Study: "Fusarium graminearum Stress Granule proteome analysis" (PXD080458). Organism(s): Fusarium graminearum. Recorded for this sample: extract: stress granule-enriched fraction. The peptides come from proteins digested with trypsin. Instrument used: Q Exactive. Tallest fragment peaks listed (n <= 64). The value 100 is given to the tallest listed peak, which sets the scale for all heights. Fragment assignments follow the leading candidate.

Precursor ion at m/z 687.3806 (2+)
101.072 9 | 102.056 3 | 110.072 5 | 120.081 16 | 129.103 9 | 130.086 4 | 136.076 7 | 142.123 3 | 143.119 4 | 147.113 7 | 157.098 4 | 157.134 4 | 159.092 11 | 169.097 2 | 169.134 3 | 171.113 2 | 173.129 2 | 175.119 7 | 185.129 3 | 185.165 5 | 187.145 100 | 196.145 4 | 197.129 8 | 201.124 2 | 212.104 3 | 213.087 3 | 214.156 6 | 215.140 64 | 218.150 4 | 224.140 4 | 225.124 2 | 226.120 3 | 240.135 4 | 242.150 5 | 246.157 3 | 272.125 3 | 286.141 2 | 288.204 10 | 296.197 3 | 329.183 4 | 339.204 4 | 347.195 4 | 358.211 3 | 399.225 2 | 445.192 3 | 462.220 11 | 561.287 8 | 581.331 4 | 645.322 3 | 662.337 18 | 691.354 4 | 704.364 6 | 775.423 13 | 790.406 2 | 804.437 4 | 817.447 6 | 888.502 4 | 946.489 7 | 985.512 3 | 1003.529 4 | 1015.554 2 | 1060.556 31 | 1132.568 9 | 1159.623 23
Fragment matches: y1 at 147.113, y2 at 218.150, y3 at 347.195, y4 at 462.220, y5 at 561.287, y6 at 662.337, y7 at 775.423, y8 at 888.502, y9 at 1003.529, y10 at 1060.556, y11 at 1159.623, b2 at 215.140, y1-H2O at 129.103, y1-NH3 at 130.086, y2-NH3 at 201.124, y3-H2O at 329.183, y4-NH3 at 445.192, b2-H2O at 197.129, b3-H2O at 296.197, b6-H2O at 581.331, a2 at 187.145, internal VG at 157.098, internal VGS[+27.9949] at 272.125, internal GS[+27.9949]I at 286.141, internal GS[+27.9949]IL at 399.225, imm E at 102.056
Ranked matches:
1. TLVGS[+27.9949]ILTVDEAK, 90%
Mods: formylation on S5
Molecular formula: C60H104N14O22
Theoretical neutral mass: 1372.7450 Da
Share of listed intensity explained: 65%
Source protein: quinol--cytochrome-c reductase (FUG_LOCUS145488, A0A4E9DXK9)
Position in protein: 163-175
Taxon: Gibberella zeae
Observed mass: 1372.747 Da
Residues whose order the peaks leave open: T1-L2